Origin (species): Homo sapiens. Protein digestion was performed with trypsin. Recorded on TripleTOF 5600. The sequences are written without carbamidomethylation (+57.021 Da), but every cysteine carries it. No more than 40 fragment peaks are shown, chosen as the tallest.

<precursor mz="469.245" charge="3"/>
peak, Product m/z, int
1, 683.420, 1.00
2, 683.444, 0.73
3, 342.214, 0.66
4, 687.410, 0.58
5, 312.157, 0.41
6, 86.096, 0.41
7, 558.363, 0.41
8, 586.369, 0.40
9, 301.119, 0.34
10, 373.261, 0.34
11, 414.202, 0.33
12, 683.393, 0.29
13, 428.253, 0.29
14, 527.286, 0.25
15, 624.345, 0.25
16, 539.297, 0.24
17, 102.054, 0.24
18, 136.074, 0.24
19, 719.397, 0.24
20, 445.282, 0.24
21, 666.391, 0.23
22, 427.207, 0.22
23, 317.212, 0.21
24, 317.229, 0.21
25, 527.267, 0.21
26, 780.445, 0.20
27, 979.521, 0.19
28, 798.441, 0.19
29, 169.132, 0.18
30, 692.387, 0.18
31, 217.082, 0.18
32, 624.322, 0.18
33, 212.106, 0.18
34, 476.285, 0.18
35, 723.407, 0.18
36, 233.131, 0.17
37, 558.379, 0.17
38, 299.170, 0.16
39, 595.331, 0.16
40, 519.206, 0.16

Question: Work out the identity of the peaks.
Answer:
m/z 317.21: y3
m/z 445.28: y4
m/z 558.36: y5
m/z 687.41: y6
m/z 979.52: y8
m/z 595.33: y10 2+
m/z 217.08: b2
m/z 428.25: y4-NH3
m/z 798.44: y7-H2O
m/z 312.16: b3-H2O
m/z 86.10: immonium L/I
m/z 136.07: immonium Y

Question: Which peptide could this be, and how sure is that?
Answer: DTLPYEELQGLK
P(correct): 99%

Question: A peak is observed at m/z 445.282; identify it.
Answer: The annotation at m/z 445.282 is y4, which stands for the last 4 residues (QGLK), charge 1+.

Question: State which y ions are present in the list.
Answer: y3, y4, y5, y6, y8 and y10.

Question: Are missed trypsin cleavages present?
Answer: There are none.